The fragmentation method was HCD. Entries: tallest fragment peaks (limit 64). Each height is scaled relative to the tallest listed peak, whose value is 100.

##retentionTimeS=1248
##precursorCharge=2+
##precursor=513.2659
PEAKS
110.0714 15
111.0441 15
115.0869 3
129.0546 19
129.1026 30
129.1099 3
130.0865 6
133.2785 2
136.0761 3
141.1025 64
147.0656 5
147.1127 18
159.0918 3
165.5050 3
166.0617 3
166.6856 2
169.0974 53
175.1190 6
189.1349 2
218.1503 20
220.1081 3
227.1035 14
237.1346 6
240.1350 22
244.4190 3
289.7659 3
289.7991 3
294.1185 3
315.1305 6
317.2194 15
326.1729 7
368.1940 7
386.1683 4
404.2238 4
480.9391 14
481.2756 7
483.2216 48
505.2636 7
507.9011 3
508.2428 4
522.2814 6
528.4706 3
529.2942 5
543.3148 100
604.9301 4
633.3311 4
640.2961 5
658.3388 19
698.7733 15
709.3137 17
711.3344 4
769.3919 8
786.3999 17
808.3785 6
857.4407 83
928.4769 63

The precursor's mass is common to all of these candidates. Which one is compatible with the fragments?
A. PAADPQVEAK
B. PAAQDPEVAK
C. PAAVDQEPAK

It's B: PAAQDPEVAK.

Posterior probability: 0.99
Assignments: {"129.1026": "y1-H2O", "130.0865": "y1-NH3", "141.1025": "a2", "147.1127": "y1", "169.0974": "b2", "218.1503": "y2", "227.1035": "internal PE", "240.1350": "b3", "315.1305": "internal AQD", "317.2194": "y3", "326.1729": "internal PEV", "368.1940": "b4", "386.1683": "internal AAQD", "483.2216": "b5", "543.3148": "y5", "658.3388": "y6", "709.3137": "b7", "786.3999": "y7", "808.3785": "b8", "857.4407": "y8", "928.4769": "y9"}